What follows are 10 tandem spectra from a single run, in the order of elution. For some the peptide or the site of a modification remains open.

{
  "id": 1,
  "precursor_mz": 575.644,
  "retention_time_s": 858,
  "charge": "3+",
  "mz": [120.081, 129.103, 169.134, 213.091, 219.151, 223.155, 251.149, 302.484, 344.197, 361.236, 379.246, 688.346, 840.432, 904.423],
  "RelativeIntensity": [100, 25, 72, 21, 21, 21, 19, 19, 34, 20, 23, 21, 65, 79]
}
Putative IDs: {"KHIPVFVSETM(+15.99)VGHK": "possible, 60%"}
Precursor neutral mass: 1723.910 Da
Assignments:
immonium F	120.08
y1-H2O	129.10
internal HI-CO	223.16
internal HI	251.15
internal PVF	344.20
b3-H2O	361.24
b3	379.25
y6	688.35
y8	904.42

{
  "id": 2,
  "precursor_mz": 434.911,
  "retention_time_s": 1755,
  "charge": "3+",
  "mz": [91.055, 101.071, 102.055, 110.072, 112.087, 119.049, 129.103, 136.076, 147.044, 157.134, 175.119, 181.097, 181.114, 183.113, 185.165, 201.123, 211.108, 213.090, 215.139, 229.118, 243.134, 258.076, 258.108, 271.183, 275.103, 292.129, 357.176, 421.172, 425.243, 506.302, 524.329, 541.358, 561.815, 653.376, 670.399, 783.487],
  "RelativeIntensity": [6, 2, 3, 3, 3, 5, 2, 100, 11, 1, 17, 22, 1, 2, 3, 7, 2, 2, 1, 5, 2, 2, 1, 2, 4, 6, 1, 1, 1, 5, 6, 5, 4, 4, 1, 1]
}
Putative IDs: {"YQEVIEPLRR": "confident, 99%"}
Theoretical neutral mass: 1301.7092 Da
Precursor neutral mass: 1301.711 Da
Order not fixed by the main ion series: Y1-Q2, P7-R9
Assignments:
immonium Q	101.07
immonium E	102.06
immonium R-NH3	112.09
immonium Y	136.08
y1	175.12
internal EV-CO	201.12
internal EV-H2O	211.11
internal IE-CO	215.14
internal EV	229.12
internal IE	243.13
internal QE	258.11
y4 2+	271.18
b2-NH3	275.10
b2	292.13
internal QEV	357.18
b3	421.17
y8 2+	506.30
y4-NH3	524.33
y4	541.36
y9-NH3 2+	561.82
y5-NH3	653.38
y5	670.40
y6	783.49

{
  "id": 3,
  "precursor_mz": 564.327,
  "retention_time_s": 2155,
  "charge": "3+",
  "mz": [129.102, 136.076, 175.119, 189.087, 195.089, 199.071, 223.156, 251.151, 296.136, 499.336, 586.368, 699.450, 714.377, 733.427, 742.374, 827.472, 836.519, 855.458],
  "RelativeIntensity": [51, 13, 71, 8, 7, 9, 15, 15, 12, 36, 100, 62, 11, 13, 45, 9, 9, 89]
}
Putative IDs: {"DRVLEELHISPVKR": "probable, 90%"}
Theoretical neutral mass: 1689.9526 Da
Precursor neutral mass: 1689.959 Da
Order not fixed by the main ion series: D1-E6, P11-K13
Assignments:
y1	175.12
internal LH-CO	223.16
internal LH	251.15
y4	499.34
y5	586.37
y6	699.45
a6	714.38
b6	742.37
b7	855.46

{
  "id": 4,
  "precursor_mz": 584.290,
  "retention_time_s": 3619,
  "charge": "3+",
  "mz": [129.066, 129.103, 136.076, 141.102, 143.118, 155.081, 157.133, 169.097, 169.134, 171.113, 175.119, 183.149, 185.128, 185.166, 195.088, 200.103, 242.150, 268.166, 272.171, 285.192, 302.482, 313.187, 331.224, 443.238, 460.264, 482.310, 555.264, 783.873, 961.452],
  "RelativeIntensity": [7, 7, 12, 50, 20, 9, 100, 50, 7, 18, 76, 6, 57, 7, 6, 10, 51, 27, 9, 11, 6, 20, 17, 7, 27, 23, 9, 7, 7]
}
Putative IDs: {"LAGALTDMGAAFGDERR": "probable, 90%"}
Theoretical neutral mass: 1749.8468 Da
Precursor neutral mass: 1749.848 Da
Order not fixed by the main ion series: L1-A2, L5-D7, M8-D14
Assignments:
internal AG	129.07
a2	157.13
y1	175.12
b2	185.13
internal AGA	200.10
b3	242.15
a4	285.19
b4	313.19
y2	331.22
y3-NH3	443.24
y3	460.26
y10 2+	555.26
y15 2+	783.87
y9-NH3	961.45

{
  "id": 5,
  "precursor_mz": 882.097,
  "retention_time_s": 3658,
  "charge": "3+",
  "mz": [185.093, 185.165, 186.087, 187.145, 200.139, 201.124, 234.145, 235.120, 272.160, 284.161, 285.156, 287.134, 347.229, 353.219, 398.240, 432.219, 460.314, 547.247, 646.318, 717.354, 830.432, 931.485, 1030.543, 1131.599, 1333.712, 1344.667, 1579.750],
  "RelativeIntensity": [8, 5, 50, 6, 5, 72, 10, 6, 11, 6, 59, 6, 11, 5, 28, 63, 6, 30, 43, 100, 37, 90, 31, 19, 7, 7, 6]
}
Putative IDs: {"TVASQMSDAKYETTTVTIAVDAGER": "probable, 90%"}
Theoretical neutral mass: 2643.2698 Da
Precursor neutral mass: 2643.269 Da
Order not fixed by the main ion series: T1-V2, S4-E12, A22-R25
Assignments:
internal AK	200.14
b2	201.12
b3	272.16
y2-NH3	287.13
y4	432.22
y5	547.25
y6	646.32
y7	717.35
y8	830.43
y9	931.49
y10	1030.54
y11	1131.60
y13	1333.71
Likely co-fragmented peptide: GQVIVKPGSVTPHTDFEGTAYILSK [z=3] - b2 186.09, y2 234.15, b3 285.16, y3 347.23, b4 398.24, y4 460.31, y12 1344.67

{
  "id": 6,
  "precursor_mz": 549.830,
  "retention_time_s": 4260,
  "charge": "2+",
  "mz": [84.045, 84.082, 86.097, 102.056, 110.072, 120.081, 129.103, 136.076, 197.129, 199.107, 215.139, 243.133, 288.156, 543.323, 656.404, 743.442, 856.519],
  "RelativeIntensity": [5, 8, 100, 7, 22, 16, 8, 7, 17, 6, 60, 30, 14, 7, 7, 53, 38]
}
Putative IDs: {"ELLSLRVPTA": "confident, 99%"}
Theoretical neutral mass: 1097.6445 Da
Precursor neutral mass: 1097.645 Da
Order not fixed by the main ion series: E1-L2, R6-V7, P8-A10
Assignments:
immonium E-H2O	84.05
immonium L/I	86.10
a1	102.06
internal VP	197.13
internal PT	199.11
a2	215.14
b2	243.13
y3	288.16
y5	543.32
y6	656.40
y7	743.44
y8	856.52

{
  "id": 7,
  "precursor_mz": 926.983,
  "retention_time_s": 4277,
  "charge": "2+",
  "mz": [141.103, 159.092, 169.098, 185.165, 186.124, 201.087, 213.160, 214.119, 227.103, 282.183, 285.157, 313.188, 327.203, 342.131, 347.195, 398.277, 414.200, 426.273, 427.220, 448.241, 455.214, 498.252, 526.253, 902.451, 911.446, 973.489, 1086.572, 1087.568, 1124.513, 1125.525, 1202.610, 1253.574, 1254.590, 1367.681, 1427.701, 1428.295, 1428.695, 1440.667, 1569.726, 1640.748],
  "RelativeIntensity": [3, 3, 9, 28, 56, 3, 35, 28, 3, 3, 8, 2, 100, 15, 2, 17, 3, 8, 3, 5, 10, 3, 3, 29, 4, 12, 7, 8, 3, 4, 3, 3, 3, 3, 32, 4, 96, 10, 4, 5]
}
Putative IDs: {"IVNVPEDLAPDELTAEK": "confident, 99%"}
Theoretical neutral mass: 1851.9466 Da
Precursor neutral mass: 1851.951 Da
Order not fixed by the main ion series: I1-V2, P5-D7, P10-L13, A15-K17
Assignments:
internal AP-CO	141.10
internal AP	169.10
a2	185.17
internal VN-CO	186.12
internal AE	201.09
b2	213.16
internal VN	214.12
internal PE	227.10
internal LAP	282.18
internal VNV	313.19
b3	327.20
internal PED	342.13
y3	347.20
a4	398.28
b4	426.27
y4	448.24
internal PEDL	455.21
internal PEDLA	526.25
y8	902.45
y9	973.49
y10	1086.57
y10 isotope	1087.57
y13	1427.70

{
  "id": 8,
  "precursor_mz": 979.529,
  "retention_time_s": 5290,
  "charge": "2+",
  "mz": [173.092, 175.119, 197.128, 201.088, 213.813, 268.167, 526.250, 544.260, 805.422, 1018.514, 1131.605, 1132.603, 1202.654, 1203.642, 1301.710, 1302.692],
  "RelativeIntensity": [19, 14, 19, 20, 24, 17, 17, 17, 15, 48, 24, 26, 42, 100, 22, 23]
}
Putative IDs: {"LTAEELVALNVQSTVDQK": "probable, 90%"}
Theoretical neutral mass: 1957.0368 Da
Precursor neutral mass: 1957.043 Da
Order not fixed by the main ion series: L1-E5, N10-K18
Assignments:
internal TA	173.09
b2-H2O	197.13
internal AE	201.09
b3-H2O	268.17
b5-H2O	526.25
b5	544.26
y9	1018.51
y10	1131.61
y10 isotope	1132.60
y11	1202.65
y12	1301.71

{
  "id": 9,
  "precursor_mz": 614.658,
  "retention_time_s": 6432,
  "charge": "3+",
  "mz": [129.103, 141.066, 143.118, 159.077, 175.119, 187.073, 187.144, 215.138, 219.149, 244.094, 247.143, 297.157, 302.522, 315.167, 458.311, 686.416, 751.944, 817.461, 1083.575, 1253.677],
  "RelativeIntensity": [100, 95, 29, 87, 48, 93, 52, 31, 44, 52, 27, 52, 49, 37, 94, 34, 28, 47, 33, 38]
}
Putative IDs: {"ADGVFVGLEHMIDIGIR": "confident, 99%"}
Theoretical neutral mass: 1840.9506 Da
Precursor neutral mass: 1840.952 Da
Order not fixed by the main ion series: A1-D2, V4-V6, G7-L8, E9-H10, I12-D13, I14-I16
Assignments:
a2	159.08
y1	175.12
b2	187.07
internal VF-CO	219.15
b3	244.09
internal VF	247.14
y4	458.31
y6	686.42
y7	817.46
y9	1083.58
y11	1253.68

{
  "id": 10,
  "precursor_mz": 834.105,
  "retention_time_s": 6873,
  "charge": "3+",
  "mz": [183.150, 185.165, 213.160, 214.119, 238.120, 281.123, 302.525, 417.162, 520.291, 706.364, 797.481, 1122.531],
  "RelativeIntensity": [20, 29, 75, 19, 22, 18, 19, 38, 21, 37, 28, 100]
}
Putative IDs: {"VLTEIVAAVNPSALPLATHWPADD": "possible, 60%"}
Precursor neutral mass: 2499.293 Da
Assignments:
a2	185.17
b2	213.16
internal VN	214.12
y4	417.16
internal PLATH	520.29
internal PLATHW	706.36
b8	797.48
y10	1122.53

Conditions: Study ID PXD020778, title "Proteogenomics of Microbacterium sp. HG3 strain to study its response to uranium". Species sampled: Microbacterium sp. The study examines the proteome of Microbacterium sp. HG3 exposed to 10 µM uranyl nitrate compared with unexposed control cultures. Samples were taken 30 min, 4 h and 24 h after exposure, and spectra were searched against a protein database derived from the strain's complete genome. Digestion enzyme: trypsin. Instrument = Q Exactive HF.